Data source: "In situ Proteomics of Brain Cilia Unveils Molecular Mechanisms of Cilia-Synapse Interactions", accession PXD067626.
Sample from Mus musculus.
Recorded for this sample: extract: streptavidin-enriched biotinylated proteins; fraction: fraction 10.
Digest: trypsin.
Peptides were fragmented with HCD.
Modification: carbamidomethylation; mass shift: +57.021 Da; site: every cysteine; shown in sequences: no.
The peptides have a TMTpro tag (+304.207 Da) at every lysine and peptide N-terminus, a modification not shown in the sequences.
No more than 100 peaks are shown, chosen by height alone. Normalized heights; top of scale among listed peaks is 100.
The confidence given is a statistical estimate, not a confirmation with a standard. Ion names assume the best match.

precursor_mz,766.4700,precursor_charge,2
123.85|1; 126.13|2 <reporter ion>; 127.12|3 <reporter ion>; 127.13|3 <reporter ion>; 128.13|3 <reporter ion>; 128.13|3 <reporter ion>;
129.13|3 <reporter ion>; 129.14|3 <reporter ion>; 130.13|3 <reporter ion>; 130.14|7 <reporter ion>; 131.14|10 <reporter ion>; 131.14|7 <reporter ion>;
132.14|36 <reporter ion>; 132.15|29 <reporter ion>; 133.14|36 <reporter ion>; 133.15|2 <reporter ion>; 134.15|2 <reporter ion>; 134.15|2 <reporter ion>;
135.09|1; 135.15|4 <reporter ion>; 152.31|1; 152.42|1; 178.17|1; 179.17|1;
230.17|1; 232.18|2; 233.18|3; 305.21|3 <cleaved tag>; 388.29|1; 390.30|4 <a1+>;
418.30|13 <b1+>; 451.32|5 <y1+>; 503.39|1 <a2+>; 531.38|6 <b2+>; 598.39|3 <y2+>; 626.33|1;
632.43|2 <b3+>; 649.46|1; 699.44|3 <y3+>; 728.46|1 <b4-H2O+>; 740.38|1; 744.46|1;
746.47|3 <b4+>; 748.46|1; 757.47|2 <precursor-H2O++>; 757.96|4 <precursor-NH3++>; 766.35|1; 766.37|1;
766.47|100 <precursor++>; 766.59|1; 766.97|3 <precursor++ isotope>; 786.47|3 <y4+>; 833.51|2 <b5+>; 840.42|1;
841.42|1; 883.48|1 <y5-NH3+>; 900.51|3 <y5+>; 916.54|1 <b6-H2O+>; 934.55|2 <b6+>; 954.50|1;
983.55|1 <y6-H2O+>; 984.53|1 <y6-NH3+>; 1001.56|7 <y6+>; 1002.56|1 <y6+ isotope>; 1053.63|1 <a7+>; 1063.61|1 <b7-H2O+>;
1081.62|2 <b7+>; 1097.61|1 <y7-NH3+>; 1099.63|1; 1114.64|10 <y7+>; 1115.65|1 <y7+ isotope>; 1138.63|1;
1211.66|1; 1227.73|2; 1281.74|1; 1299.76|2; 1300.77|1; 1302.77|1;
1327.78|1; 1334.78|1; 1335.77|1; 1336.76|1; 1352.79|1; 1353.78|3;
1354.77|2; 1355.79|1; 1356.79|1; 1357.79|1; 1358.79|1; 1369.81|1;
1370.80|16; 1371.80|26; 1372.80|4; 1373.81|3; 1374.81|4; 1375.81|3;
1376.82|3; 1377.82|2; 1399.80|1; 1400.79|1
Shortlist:
#1 IITNSTFK: firm
Share of listed intensity explained: 78%; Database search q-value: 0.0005; From protein: Neurofibromin 1 (Nf1, A0A1W2P863); Position in protein: 417-424; Protein's organism: Mus musculus; Order not fixed by the main ion series: none